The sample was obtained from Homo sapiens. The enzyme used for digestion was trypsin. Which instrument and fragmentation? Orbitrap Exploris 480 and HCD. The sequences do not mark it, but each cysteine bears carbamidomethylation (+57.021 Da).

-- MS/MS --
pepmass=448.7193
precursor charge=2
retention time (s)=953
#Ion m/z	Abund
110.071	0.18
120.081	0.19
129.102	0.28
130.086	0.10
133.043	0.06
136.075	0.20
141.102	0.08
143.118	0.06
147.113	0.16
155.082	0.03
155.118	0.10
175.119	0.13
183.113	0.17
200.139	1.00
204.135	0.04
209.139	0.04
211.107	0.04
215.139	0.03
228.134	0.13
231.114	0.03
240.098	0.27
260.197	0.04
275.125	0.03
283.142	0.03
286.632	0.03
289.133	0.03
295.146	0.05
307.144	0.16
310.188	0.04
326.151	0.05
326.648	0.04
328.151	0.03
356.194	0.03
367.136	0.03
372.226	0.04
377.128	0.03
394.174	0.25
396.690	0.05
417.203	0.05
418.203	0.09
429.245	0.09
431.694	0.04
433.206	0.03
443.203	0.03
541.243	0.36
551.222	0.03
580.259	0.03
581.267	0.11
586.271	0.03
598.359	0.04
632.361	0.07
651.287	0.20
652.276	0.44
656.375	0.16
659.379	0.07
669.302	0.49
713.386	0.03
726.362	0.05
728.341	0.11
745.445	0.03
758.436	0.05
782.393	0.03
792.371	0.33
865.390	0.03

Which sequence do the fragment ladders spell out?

The precursor sits at m/z 448.7193 with charge 2+, so the neutral mass is 895.424 Da.

y ladder, read from the C-terminal end, beginning with water plus a proton (19.018):
y1 147.113: +128.095 = K
y2 307.144: +160.031 = C(+57.02)
y3 394.174: +87.030 = S
y4 541.243: +147.069 = F
y5 669.302: +128.059 = Q
y6 782.393: +113.091 = L/I
Whole peptide (MH+) minus the last y ion: 114.04 = N

b series | from N-terminus | start H+ (1.007):
b2 228.134: +227.127 = maybe A + R, or L/I + N, or Q + V; order not shown
b3 356.194: +128.060 = Q

Peptide matched to the spectrum: NIQFSCK, computed mass 895.422 Da. Caveat: nothing in these steps tells L from I.

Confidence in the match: near certain
What each peak is: 120.081 imm. F, 129.102 y1-H2O, 130.086 y1-NH3, 133.043 imm. C(cam), 147.113 y1, 200.139 a2, 211.107 b2-NH3, 228.134 b2, 289.133 y2-H2O, 307.144 y2, 326.151 y5-H2O++, 356.194 b3, 394.174 y3, 541.243 y4, 651.287 y5-H2O, 652.276 y5-NH3, 669.302 y5, 782.393 y6